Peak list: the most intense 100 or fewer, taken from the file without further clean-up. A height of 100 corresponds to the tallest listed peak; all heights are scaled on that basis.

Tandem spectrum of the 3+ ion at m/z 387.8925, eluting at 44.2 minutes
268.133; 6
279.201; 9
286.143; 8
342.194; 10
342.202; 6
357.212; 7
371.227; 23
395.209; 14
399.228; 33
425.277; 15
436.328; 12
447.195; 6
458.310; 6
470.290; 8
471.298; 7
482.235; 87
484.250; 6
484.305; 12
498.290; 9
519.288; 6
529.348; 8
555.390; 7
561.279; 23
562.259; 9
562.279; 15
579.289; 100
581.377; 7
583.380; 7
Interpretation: LKEIVPSYGR, probability 99%
Mods: none
Precursor mass error: +0.3 ppm
Explained intensity: 65%
Backbone bonds with an ion: 5 of 9
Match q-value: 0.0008
Order taken from the database: L1-E3, Y8-R10
Ion assignments: 579.289 [y5], 482.235 [y4], 371.227 [b3], 561.279 [y5-H2O], 562.279 [y5-H2O M+1], 395.209 [y3], 484.305 [b4], 562.259 [y5-NH3], 555.390 [a5], 583.380 [b5], 342.202 [int(EIV)]

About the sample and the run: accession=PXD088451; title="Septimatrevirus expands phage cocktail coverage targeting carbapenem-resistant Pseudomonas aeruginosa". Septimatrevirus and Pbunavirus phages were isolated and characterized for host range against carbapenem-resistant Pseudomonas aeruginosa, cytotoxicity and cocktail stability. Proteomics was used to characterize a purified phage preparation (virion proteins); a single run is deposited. Cleavage enzyme: trypsin. Note that the instrument was timsTOF HT.